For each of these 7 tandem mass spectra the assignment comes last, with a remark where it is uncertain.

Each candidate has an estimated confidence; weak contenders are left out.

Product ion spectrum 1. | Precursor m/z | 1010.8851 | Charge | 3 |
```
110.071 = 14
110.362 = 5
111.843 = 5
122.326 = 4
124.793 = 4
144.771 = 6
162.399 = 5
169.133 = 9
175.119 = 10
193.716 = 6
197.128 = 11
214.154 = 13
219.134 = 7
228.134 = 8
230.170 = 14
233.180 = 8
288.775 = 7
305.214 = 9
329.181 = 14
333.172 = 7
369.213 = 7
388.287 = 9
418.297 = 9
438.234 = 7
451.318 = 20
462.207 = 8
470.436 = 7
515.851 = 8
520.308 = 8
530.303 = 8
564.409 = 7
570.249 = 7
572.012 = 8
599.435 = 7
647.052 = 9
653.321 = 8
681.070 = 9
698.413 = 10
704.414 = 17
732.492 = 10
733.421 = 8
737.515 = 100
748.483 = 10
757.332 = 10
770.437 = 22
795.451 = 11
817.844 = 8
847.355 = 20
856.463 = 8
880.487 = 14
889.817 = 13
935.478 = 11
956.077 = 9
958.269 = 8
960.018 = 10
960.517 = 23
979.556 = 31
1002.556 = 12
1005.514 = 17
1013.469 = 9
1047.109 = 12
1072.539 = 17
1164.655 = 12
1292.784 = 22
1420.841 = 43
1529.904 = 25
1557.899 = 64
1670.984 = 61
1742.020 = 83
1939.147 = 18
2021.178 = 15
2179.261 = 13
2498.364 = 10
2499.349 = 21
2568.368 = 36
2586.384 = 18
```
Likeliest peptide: [TMTpro]-K[TMTpro]PPVFDQHLAPVTASEGDSVQLS
Est. probability: 0.90
Precursor mass error: +0.5 ppm
Matched intensity: 50%
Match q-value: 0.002
Protein match: Titin (Ttn, A2ASS6)
Position in protein: 9232-9254
Species: Mus musculus
Cleavage: one end was not made by the enzyme
Stretches of unproven order: P2-V4, F5-D6, P11-D18, S19-Q21, L22-S23
Annotation: y2 219.134 | b1 737.515 | b4++ 515.851 | b6 1292.784 | b7 1420.841 | b8 1557.899 | b9 1670.984 | b10 1742.020 | b18 2498.364 | y3-H2O 329.181 | b13-H2O 2021.178 | b14-NH3++ 1047.109 | b15-H2O 2179.261 | b19-NH3 2568.368 | a8 1529.904 | internal PV-CO 169.133 | internal PV 197.128 | internal VQ 228.134 | internal APVT 369.213 | imm(H) 110.071 | intact tag 305.214 | b18 isotope 2499.349

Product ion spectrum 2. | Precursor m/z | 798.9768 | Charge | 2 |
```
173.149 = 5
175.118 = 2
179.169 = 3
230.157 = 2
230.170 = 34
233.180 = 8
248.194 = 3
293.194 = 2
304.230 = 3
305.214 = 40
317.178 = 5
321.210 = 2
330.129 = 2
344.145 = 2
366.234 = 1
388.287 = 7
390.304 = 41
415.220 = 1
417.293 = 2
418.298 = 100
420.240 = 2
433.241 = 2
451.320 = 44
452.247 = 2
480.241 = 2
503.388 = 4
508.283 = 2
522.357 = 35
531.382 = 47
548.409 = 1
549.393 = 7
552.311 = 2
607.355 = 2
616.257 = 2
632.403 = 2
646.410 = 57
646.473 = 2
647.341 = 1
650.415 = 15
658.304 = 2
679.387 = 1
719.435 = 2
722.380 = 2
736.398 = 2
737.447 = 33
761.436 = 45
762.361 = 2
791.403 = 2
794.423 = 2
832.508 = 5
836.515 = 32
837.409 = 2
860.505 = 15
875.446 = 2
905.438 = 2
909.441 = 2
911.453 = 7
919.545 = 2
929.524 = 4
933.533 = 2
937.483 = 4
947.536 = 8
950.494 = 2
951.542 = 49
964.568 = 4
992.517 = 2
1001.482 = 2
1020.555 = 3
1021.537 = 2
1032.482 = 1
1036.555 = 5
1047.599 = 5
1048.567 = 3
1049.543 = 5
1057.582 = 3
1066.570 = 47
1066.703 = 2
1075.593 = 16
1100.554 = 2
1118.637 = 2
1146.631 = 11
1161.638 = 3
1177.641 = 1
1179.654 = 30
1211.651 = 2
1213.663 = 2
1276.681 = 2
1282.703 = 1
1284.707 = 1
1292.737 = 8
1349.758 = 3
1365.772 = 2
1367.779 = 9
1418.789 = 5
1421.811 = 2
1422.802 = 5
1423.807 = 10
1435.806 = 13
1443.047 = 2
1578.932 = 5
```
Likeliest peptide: [TMTpro]-ILN[Deamidated]DVSQAK[TMTpro]
Est. probability: 0.99
Precursor mass error: +0.7 ppm
Matched intensity: 75%
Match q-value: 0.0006
Protein match: Peroxisomal carnitine O-octanoyltransferase (Crot, Q9DC50)
Position in protein: 376-384
Species: Mus musculus
Stretches of unproven order: none
Annotation: y1 451.320 | y2 522.357 | y3 650.415 | y4 737.447 | y5 836.515 | y6 951.542 | y7 1066.570 | y8 1179.654 | b1 418.298 | b2 531.382 | b3 646.410 | b4 761.436 | b5 860.505 | b6 947.536 | b7 1075.593 | b8 1146.631 | y3-H2O 632.403 | y4-H2O 719.435 | y6-H2O 933.533 | y7-H2O 1048.567 | y7-NH3 1049.543 | y8-H2O 1161.638 | b6-H2O 929.524 | b7-H2O 1057.582 | a1 390.304 | a2 503.388 | a5 832.508 | a6 919.545 | a7 1047.599 | a8 1118.637 | internal N[Deamidated]DV 330.129 | internal LN[Deamidated]D 344.145 | intact tag 305.214

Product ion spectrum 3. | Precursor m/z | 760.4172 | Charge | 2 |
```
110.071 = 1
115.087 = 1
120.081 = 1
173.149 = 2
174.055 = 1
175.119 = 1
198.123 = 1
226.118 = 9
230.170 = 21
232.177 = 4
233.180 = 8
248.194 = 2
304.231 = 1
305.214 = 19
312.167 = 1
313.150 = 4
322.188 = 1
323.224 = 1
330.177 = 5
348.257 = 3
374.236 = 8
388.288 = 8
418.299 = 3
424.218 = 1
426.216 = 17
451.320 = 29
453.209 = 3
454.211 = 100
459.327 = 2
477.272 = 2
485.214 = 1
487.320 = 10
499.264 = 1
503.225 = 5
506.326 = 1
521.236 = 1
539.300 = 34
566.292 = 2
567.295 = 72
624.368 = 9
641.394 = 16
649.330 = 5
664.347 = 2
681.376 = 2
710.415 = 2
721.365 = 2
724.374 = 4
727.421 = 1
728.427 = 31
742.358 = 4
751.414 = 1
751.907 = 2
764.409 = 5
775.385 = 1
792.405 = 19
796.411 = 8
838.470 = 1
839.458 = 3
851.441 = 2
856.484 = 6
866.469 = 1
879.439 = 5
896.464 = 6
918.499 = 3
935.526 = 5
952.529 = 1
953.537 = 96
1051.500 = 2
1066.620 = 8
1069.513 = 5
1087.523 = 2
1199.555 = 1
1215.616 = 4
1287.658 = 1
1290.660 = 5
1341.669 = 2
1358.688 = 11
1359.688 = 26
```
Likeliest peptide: [+304.2071]-C[+45.9877]IPQSW[+3.9949]K[+304.2071]
Est. probability: 0.40
Annotation: y1 451.320 | y2 641.394 | y3 728.427 | y4 856.484 | y5 953.537 | y5++ 477.272 | y6 1066.620 | b1 454.211 | b2 567.295 | b3 664.347 | b4 792.405 | b5 879.439 | b6 1069.513 | y2-NH3 624.368 | y3-H2O 710.415 | y4-H2O 838.470 | y4-NH3 839.458 | y5-H2O 935.526 | b4-NH3 775.385 | b6-H2O 1051.500 | a1 426.216 | a2 539.300 | a4 764.409 | a5 851.441 | precursor-H2O++ 751.414 | precursor-NH3++ 751.907 | internal PQ-CO 198.123 | internal PQ 226.118 | internal PQS 313.150 | internal PQSW[+3.9949] 503.225 | intact tag 305.214

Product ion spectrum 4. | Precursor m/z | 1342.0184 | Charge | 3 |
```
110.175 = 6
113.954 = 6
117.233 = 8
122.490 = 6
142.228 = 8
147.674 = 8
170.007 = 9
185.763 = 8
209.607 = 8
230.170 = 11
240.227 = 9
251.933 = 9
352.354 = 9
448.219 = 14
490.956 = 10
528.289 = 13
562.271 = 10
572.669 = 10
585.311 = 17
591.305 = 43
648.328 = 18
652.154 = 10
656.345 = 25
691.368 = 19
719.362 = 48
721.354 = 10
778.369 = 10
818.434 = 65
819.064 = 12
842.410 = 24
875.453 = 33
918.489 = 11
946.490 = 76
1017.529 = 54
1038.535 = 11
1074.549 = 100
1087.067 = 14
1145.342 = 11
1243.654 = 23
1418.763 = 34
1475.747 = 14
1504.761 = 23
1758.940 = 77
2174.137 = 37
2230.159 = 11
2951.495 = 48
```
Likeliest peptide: no confident match

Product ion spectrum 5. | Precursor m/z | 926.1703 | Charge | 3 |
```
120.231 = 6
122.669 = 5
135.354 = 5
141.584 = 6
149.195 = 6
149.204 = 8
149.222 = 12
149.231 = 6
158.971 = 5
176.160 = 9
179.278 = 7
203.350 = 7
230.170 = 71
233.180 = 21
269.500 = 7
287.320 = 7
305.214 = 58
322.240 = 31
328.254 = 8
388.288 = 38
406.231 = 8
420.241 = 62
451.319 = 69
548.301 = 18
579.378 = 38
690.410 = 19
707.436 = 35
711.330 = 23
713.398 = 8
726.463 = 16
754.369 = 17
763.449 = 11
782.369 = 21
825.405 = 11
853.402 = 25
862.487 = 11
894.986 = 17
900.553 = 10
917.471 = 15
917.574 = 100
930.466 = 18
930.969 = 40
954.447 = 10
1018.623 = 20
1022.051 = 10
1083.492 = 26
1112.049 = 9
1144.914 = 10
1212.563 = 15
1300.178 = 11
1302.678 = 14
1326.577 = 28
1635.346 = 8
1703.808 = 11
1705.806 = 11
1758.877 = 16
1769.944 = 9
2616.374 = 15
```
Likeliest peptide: [TMTpro]-DQM[Dioxidation]AATEQDK[TMTpro]TPLQQK[TMTpro]
Est. probability: 0.90
Precursor mass error: -0.1 ppm
Matched intensity: 55%
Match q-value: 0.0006
Protein match: Sarcoplasmic/endoplasmic reticulum calcium ATPase 1 (Atp2a1, Q8R429)
Position in protein: 237-252
Species: Mus musculus
Stretches of unproven order: Q8-D9, P12-L13
Annotation: y1 451.319 | y2 579.378 | y3 707.436 | y5 917.574 | y6 1018.623 | b1 420.241 | b2 548.301 | b3 711.330 | b4 782.369 | b5 853.402 | b6 954.447 | b7 1083.492 | b9 1326.577 | b10 1758.877 | b11++ 930.466 | y3-NH3 690.410 | y5-NH3 900.553 | a4 754.369 | a5 825.405 | intact tag 305.214

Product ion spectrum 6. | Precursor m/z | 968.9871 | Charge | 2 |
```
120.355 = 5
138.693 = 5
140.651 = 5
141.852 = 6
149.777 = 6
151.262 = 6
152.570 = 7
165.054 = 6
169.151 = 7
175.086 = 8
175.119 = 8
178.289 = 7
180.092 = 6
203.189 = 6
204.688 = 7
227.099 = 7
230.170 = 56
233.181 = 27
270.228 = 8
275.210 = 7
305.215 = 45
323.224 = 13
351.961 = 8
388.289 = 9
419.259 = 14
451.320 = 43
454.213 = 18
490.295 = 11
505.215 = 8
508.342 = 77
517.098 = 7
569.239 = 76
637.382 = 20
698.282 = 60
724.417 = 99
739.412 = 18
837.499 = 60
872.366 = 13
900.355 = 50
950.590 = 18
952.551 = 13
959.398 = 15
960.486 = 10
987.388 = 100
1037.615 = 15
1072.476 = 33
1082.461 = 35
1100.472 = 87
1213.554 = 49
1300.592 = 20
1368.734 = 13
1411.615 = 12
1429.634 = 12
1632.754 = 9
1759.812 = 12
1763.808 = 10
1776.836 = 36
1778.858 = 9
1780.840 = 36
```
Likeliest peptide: [+304.2071]-C[+45.9877]DEW[+15.9949]SIISEGK[+304.2071]
Est. probability: 0.40
Annotation: y1 451.320 | y2 508.342 | y3 637.382 | y4 724.417 | y5 837.499 | y6 950.590 | y7 1037.615 | y9 1368.734 | b1 454.213 | b2 569.239 | b3 698.282 | b4 900.355 | b5 987.388 | b6 1100.472 | b7 1213.554 | b8 1300.592 | b9 1429.634 | b6-H2O 1082.461 | b9-H2O 1411.615 | a4 872.366 | a5 959.398 | a6 1072.476 | intact tag 305.215

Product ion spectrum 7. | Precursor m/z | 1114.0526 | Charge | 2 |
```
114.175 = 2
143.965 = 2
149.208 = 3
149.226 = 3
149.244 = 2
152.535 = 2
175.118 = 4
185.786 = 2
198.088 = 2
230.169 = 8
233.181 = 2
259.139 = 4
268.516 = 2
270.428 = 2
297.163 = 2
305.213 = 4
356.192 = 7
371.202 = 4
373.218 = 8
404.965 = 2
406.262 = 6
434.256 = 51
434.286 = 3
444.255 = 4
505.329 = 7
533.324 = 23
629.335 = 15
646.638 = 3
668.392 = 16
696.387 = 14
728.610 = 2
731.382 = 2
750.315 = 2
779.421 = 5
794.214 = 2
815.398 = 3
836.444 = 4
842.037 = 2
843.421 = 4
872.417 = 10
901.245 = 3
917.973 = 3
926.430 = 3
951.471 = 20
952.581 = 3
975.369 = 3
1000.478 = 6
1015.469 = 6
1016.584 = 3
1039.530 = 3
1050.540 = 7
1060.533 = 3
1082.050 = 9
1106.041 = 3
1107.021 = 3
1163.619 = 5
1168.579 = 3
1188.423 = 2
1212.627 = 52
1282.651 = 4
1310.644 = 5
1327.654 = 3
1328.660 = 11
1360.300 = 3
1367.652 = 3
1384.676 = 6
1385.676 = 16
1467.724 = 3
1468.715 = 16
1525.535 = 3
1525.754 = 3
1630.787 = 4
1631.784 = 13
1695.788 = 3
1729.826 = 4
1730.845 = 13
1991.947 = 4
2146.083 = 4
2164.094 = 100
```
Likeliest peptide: [TMTpro]-EVYM[Oxidation]GN[Deamidated]VIQGGEGQAPTR
Est. probability: 0.99
Precursor mass error: -0.2 ppm
Matched intensity: 50%
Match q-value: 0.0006
Protein match: Acetyl-CoA acetyltransferase, mitochondrial (Acat1, Q8QZT1)
Position in protein: 85-102
Species: Mus musculus
Stretches of unproven order: V7-I8, G11-E12, G13-Q14, P16-T17
Annotation: y1 175.118 | y3 373.218 | y4 444.255 | y6 629.335 | y8 815.398 | y9 872.417 | y10 1000.478 | y12 1212.627 | y13 1327.654 | y14 1384.676 | b1 434.256 | b2 533.324 | b3 696.387 | b4 843.421 | b6 1015.469 | y2-NH3 259.139 | y3-NH3 356.192 | y14-NH3 1367.652 | b4-CH4SO 779.421 | b5-CH4SO 836.444 | b6-CH4SO 951.471 | b7-CH4SO 1050.540 | b8-CH4SO 1163.619 | a1 406.262 | a2 505.329 | a3 668.392 | precursor-CH4SO++ 1082.050 | intact tag 305.213

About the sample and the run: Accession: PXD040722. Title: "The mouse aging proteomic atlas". Species sampled: Mus musculus. Digested with trypsin. Acquisition was done on Orbitrap Fusion Lumos.